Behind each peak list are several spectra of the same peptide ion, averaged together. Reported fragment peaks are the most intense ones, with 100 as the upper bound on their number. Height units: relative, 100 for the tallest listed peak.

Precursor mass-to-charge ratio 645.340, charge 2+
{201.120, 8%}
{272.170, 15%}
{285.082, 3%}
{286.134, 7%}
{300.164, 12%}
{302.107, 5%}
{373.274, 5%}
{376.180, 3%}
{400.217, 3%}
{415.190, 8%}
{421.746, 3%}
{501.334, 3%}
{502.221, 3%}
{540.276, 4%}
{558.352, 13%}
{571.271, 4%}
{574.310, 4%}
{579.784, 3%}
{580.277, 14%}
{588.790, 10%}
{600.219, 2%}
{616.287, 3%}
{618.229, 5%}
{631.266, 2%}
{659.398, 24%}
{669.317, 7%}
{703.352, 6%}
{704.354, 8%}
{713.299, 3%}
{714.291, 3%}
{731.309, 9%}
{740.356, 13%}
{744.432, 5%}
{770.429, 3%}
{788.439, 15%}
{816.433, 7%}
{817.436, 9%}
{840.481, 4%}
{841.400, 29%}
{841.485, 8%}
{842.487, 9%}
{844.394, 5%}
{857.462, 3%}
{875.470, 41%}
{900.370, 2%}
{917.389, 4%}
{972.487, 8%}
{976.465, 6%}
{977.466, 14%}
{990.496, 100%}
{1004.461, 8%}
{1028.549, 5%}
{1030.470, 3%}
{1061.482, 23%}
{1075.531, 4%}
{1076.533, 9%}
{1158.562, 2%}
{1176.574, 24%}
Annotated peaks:
m/z 373.27: y3
m/z 501.33: y4
m/z 558.35: y5
m/z 659.40: y6
m/z 788.44: y7
m/z 875.47: y8
m/z 990.50: y9
m/z 1176.57: y10
m/z 588.79: y10^2
m/z 300.16: b2
m/z 415.19: b3
m/z 502.22: b4
m/z 631.27: b5
m/z 917.39: b8
m/z 1030.47: b9
m/z 770.43: y7-H2O
m/z 857.46: y8-H2O
m/z 972.49: y9-H2O
m/z 1158.56: y10-H2O
m/z 579.78: y10-H2O^2
m/z 580.28: y10-NH3^2
m/z 714.29: b6-H2O
m/z 900.37: b8-NH3
m/z 272.17: a2
m/z 302.11: internal WD
m/z 400.22: internal TGQL
Putative peptide: IWDSETGQLLK
Confidence: 99%
Modified residues: none
Explained intensity: 58%
Cleavages seen: 9 of 10
Residues whose order the peaks leave open: L10-K11

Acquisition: Sample source (organism): Zea mays. The method of fragmentation was CID.